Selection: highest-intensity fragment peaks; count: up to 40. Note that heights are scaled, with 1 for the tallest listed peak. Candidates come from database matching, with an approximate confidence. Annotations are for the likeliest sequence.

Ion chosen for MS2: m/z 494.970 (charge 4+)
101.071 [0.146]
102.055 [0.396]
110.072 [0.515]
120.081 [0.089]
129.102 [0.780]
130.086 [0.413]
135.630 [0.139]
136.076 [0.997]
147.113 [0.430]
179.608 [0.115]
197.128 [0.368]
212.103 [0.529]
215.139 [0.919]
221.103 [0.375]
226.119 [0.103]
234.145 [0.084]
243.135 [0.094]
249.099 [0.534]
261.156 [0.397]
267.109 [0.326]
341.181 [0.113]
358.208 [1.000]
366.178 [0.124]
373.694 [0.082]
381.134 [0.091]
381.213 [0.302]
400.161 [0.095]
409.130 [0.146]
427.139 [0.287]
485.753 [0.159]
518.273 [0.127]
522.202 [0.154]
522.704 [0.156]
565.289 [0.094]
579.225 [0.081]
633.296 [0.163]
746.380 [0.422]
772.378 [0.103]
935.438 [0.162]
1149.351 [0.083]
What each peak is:
y1: 147.11
y2: 261.16
y3: 358.21
y3²⁺: 179.61
y10²⁺: 565.29
b2: 267.11
b3: 427.14
y1-H2O: 129.10
y1-NH3: 130.09
y3-NH3: 341.18
b2-H2O: 249.10
b3-H2O: 409.13
b8-H2O²⁺: 522.20
a1: 102.06
int. PN: 212.10
Imm-Q: 101.07
Imm-H: 110.07
Imm-Y: 136.08
b8-H2O²⁺ 13C: 522.70
Candidates:
#1 EHC[+57.0215]EEYGRMLQADPNK, fairly confident, 90%
Modified residues: carbamidomethylation on C3; Chemical formula: C81H125N25O29S2; Share of listed intensity explained: 64%; Backbone bonds with an ion: 6 of 15; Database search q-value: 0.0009; From protein: RNA-splicing ligase RtcB homolog (Rtcb, Q99LF4); Species: Mus musculus; Neutral mass: 1975.851 Da

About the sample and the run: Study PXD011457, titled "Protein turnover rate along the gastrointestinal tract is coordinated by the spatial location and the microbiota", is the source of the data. The sample was sourced from Mus musculus. Experimental condition: fraction: SAX fraction pH 3. The peptides result from digestion with trypsin. Ions fragmented via HCD.